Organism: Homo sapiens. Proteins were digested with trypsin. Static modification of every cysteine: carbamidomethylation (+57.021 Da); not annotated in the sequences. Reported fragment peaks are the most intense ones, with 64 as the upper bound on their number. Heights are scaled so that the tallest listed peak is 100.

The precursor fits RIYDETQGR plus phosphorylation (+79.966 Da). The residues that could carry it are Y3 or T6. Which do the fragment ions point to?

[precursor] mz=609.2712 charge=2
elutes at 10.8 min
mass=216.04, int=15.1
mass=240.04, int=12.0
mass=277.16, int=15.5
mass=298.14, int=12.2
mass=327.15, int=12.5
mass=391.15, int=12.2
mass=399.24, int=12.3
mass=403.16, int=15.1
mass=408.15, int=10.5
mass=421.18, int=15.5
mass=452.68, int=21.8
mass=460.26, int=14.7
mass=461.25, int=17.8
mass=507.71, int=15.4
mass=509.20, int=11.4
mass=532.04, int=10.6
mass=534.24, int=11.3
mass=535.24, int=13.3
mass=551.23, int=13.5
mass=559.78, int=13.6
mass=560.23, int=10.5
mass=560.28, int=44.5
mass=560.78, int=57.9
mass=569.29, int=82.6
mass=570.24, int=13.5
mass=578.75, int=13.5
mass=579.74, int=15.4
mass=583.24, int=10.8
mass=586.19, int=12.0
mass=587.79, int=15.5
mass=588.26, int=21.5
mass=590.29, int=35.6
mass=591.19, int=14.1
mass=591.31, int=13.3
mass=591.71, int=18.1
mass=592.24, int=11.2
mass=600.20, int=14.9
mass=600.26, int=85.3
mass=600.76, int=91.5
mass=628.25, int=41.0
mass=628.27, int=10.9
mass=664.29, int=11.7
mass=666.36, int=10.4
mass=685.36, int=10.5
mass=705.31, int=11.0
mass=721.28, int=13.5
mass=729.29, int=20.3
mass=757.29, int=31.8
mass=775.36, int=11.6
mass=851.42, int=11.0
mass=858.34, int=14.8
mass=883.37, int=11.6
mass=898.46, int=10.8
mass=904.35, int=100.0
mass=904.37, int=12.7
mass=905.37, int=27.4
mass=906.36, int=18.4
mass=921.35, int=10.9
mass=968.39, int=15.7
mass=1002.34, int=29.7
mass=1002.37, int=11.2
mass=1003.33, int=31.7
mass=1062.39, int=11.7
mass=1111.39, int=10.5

The site that agrees with y5 at 590.29, b4 at 628.25 and b5 at 757.29 is Y3 and not T6. The answer is Y3, corresponding to RIY[+79.9663]DETQGR.

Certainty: 99%
Peak identities: y4 at 461.25; p-H3PO4^2 at 560.28; p-H3PO4^2 M+1 at 560.78; y5 at 590.29; p-H2O^2 at 600.26; p-NH3^2 at 600.76; b4 at 628.25; y6 at 705.31; a5 at 729.29; b5 at 757.29; b6 at 858.34; b7-H2O at 968.39